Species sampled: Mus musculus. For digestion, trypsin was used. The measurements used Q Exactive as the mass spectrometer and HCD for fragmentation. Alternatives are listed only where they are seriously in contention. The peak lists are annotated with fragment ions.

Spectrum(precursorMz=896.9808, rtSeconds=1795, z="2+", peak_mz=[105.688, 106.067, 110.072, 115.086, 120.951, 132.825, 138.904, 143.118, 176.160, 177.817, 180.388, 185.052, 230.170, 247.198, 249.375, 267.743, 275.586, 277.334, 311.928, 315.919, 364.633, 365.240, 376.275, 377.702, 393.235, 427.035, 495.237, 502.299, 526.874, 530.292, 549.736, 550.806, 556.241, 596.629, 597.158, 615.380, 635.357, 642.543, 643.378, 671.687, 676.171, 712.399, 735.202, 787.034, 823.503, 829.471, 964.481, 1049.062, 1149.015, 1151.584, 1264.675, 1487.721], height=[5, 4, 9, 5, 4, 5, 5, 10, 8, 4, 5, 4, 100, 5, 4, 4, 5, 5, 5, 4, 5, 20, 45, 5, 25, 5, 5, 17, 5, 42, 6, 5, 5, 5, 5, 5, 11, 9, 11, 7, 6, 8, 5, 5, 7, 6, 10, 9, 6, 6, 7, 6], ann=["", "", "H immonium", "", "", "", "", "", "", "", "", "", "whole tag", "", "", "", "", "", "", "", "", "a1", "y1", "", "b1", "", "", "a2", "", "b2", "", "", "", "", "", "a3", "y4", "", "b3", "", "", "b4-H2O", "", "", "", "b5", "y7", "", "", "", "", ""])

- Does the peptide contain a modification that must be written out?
  Yep: a TMT 6/10/11-plex tag on the N-terminus and a TMT 6/10/11-plex tag on K12.

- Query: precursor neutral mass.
  From (m/z − 1.00728) × 2 we get 1791.947 Da.

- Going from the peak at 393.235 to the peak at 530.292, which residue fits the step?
  The gap amounts to 137.057; the matching residue is histidine (H) at residue mass 137.059.

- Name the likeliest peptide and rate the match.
  [TMT6plex]-YHISVAEEGSDK[TMT6plex]
Reliability: very strong, 99%
Next best: none

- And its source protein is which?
  Intermembrane lipid transfer protein VPS13A (Vps13a, Q5H8C4), residues 2316 to 2327.

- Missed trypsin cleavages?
  The peptide contains none.

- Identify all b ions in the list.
  b1, b2, b3 and b5.

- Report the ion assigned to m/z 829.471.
  The identity of the m/z 829.471 peak is b5: the first 5 residues (YHISV), charge 1+.